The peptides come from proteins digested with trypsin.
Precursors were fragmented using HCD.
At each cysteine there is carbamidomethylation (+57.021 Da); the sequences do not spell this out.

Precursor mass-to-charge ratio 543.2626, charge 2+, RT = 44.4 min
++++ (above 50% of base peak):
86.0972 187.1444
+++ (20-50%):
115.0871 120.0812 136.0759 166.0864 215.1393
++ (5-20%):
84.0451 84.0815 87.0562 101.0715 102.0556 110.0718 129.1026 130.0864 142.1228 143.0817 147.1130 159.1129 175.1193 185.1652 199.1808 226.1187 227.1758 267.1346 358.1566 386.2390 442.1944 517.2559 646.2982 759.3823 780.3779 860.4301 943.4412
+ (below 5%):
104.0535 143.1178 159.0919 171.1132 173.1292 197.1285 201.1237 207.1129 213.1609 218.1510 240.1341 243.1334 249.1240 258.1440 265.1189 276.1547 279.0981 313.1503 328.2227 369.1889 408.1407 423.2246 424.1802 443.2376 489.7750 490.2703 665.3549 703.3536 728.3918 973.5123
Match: AAYDELFEK
Confidence: 0.99
Also possible: n/a
Chemical formula: C50H72N10O17; Explained intensity: 46%; Measured neutral mass: 1084.511 Da; Order not fixed by the main ion series: E5-L6
Identified fragments:
| m/z | ion |
|---|---|
| 147.1130 | y(1) |
| 276.1547 | y(2) |
| 423.2246 | y(3) |
| 665.3549 | y(5) |
| 780.3779 | y(6) |
| 943.4412 | y(7) |
| 143.0817 | b(2) |
| 129.1026 | y(1)-H2O |
| 130.0864 | y(1)-NH3 |
| 258.1440 | y(2)-H2O |
| 115.0871 | a(2) |
| 408.1407 | int. YDE |
| 84.0451 | imm. E-H2O |
| 84.0815 | imm. K-NH3 |
| 86.0972 | imm. L/I |
| 102.0556 | imm. E |
| 120.0812 | imm. F |
| 136.0759 | imm. Y |
Probably mixed in: ILTLEMPNR (2+), giving y(1) 175.1193, b(2) 227.1758, b(3) 328.2227, y(4) 517.2559, y(5) 646.2982, y(6) 759.3823, y(7) 860.4301, y(8) 973.5123